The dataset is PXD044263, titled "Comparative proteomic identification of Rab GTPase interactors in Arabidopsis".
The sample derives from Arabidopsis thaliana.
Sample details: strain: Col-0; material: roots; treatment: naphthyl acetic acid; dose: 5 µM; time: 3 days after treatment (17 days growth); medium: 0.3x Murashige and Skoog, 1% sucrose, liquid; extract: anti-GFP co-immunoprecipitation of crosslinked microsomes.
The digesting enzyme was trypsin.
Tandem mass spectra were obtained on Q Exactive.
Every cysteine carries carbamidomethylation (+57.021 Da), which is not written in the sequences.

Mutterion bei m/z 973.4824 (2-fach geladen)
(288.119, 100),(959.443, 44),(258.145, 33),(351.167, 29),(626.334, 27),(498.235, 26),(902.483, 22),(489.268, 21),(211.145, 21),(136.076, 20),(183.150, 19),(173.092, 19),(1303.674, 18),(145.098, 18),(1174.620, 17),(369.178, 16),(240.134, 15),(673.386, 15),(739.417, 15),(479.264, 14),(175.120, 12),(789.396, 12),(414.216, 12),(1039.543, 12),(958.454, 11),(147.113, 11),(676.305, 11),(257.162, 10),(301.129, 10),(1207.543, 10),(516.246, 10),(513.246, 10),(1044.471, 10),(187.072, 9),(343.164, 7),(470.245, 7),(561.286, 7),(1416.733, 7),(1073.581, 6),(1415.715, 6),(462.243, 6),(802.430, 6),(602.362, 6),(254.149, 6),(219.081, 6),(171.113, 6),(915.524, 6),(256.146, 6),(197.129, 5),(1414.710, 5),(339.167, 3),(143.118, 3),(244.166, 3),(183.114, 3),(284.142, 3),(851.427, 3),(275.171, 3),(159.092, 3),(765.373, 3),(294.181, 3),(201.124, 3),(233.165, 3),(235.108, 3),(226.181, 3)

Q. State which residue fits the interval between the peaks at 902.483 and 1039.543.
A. That is a gap of 137.060, so it matches histidine (H) (residue mass 137.059).

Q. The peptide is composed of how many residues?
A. 16 residues.

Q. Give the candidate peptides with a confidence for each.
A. TADMLDFLHYIFGFQK [99%]

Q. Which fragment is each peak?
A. 136.076 -> imm Y; 145.098 -> a_2; 147.113 -> y_1; 173.092 -> b_2; 187.072 -> int. AD; 257.162 -> y_2-H2O; 258.145 -> y_2-NH3; 275.171 -> y_2; 288.119 -> b_3; 301.129 -> int. HY; 414.216 -> int. LHY; 462.243 -> y_4-NH3; 479.264 -> y_4; 489.268 -> int. LDFL; 513.246 -> int. DFLH; 561.286 -> int. FLHY; 626.334 -> y_5; 739.417 -> y_6; 902.483 -> y_7; 1039.543 -> y_8; 1044.471 -> b_9; 1207.543 -> b_10; 1414.710 -> y_11; 1415.715 -> y_11 isotope

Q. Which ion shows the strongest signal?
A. The ion observed at m/z 288.119 is b_3. It represents the first 3 residues (TAD), charge 1+.

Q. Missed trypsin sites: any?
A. None present.